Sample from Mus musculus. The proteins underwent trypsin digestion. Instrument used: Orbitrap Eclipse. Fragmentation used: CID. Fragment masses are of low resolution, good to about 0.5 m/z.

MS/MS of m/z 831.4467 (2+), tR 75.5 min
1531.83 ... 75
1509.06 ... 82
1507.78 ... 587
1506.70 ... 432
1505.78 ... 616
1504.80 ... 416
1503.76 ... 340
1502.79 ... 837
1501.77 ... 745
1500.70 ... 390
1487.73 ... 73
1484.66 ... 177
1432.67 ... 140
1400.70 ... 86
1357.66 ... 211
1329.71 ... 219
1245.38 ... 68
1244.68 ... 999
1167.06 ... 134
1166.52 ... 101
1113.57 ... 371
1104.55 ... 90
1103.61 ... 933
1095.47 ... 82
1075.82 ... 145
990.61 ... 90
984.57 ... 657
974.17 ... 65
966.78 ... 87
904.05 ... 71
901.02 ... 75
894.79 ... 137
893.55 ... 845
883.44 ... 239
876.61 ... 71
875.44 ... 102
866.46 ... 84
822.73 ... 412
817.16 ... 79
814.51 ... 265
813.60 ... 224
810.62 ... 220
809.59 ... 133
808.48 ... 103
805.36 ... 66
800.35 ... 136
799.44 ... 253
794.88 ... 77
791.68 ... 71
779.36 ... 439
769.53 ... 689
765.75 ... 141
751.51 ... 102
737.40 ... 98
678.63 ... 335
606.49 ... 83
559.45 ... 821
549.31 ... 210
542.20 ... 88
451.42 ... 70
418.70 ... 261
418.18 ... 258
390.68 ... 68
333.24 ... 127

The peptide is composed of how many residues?
The peptide is 12 residues long.

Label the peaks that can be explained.
333.24	y3
559.45	y5
769.53	y7
883.44	y8
984.57	y9
1113.57	y10
1244.68	y11
418.18	b1
549.31	b2
678.63	b3
779.36	b4
893.55	b5
990.61	b6
1103.61	b7
1329.71	b9
1400.70	b10
1487.73	b11
542.20	y5-NH3
866.46	y8-NH3
875.44	b5-H2O
751.51	a4 or y7-H2O
822.73	prec-H2O^2
1104.55	b7 iso1

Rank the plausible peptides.
[TMTpro]-LMETNPIPEASR
ID confidence: very strong

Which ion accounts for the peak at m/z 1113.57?
m/z 1113.57 is labelled y10, which refers to the last 10 residues (ETNPIPEASR), charge 1+.